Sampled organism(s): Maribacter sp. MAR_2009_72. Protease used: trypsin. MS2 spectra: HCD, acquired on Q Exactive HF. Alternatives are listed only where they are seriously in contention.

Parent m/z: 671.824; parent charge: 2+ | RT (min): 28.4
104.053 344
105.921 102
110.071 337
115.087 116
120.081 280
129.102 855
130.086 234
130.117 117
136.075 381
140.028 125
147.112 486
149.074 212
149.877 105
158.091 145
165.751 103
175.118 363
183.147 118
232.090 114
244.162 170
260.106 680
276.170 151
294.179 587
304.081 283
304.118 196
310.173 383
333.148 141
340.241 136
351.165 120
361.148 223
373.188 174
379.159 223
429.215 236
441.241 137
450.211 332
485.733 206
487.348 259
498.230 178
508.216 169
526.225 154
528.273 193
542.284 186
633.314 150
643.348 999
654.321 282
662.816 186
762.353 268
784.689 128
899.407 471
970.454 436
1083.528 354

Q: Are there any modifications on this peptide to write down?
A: No reportable modification.

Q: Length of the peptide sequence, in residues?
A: 11 amino acid residues.

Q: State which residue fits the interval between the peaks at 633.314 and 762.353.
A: Observed difference: 129.039. Matching residue: glutamate (E). Residue mass: 129.043.

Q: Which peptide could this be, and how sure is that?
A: {"MQLAHEEISER": "almost certain"}

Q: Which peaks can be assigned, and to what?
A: imm M = 104.05, imm H = 110.07, y1-NH3 = 158.09, y1 = 175.12, b2 = 260.11, b3 = 373.19, y7^2 = 450.21, y8^2 = 485.73, y9^2 = 542.28, y5 = 633.31, precursor-H2O^2 = 662.82, y6 = 762.35, y7 = 899.41, y8 = 970.45, y9 = 1083.53

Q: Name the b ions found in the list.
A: b2 and b3.

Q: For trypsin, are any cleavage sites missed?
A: No, none.